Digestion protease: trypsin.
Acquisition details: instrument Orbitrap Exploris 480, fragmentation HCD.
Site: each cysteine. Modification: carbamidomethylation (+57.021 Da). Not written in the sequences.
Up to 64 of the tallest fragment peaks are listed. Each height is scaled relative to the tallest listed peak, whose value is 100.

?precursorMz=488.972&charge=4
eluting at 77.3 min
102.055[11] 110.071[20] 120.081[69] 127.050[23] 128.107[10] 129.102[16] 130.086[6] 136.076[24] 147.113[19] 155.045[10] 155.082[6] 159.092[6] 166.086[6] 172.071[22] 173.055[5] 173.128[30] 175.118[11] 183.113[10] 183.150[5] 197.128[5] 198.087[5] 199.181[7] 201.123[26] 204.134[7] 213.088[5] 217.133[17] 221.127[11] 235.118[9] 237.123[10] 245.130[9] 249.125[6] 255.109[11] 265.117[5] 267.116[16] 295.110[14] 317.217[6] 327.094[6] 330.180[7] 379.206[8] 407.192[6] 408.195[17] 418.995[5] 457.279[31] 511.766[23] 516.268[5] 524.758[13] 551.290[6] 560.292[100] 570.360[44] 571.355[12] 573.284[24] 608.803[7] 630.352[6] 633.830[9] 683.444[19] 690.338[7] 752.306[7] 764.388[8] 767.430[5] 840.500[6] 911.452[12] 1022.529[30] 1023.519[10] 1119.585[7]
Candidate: GNGDETYAPHFTFHGFR - high
Modifications: none
Elemental formula: C89H117N25O26
Intensity explained: 28%
Protein match: alpha-L-rhamnosidase (pRL100260, Q1M7P3)
Location: 275-291
Residues whose order the peaks leave open: G1-N2, G3-T6, T12-F13, G15-F16
Interpreted peaks:
- 102.055: imm. E
- 110.071: imm. H
- 120.081: imm. F
- 136.076: imm. Y
- 155.045: b2-NH3
- 172.071: b2
- 175.118: y1
- 327.094: b4-NH3
- 379.206: y3
- 516.268: y4
- 524.758: y8++
- 573.284: y9++
- 608.803: y10++
- 690.338: y11++
- 764.388: y6
- 911.452: y7